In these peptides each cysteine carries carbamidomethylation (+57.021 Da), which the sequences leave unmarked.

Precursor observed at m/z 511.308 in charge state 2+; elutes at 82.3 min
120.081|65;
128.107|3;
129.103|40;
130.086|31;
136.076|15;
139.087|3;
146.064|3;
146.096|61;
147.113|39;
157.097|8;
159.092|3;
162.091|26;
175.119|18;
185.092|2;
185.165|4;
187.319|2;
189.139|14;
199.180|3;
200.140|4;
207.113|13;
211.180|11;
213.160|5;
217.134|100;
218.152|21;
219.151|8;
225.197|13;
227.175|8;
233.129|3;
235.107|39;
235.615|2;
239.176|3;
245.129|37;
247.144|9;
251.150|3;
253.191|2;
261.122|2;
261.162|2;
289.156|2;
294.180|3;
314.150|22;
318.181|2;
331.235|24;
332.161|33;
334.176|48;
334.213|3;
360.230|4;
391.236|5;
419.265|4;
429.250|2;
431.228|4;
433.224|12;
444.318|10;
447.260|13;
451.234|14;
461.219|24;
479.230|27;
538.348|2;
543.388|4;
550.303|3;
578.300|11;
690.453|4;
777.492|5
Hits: {"[+26.0157]-FASFVILAK": "probable"}
Monoisotopic mass: 1020.6008 Da
Share of listed intensity explained: 80%
Backbone bonds with an ion: 7 of 8
Observed mass: 1020.601 Da
Peak labels: 147.113 -> y1, 218.152 -> y2, 331.235 -> y3, 444.318 -> y4, 543.388 -> y5, 690.453 -> y6, 777.492 -> y7, 245.129 -> b2, 332.161 -> b3, 479.230 -> b4, 578.300 -> b5, 129.103 -> y1-H2O, 130.086 -> y1-NH3, 200.140 -> y2-H2O, 314.150 -> b3-H2O, 461.219 -> b4-H2O, 146.096 -> a1, 217.134 -> a2, 451.234 -> a4, 550.303 -> a5, 185.165 -> int VI-CO, 199.180 -> int IL-CO, 207.113 -> int SF-CO, 213.160 -> int VI, 219.151 -> int FV-CO, 227.175 -> int IL, 235.107 -> int SF, 247.144 -> int FV, 334.176 -> int SFV, 360.230 -> int FVI, 447.260 -> int SFVI, 120.081 -> immonium F

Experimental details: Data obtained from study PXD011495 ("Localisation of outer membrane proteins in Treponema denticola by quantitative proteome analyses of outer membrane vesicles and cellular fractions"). The sample material stems from Treponema denticola ATCC 35405. Conditions of this sample: strain: ATCC 35405. For digestion, trypsin was used. MS2 spectra: HCD, acquired on Q Exactive.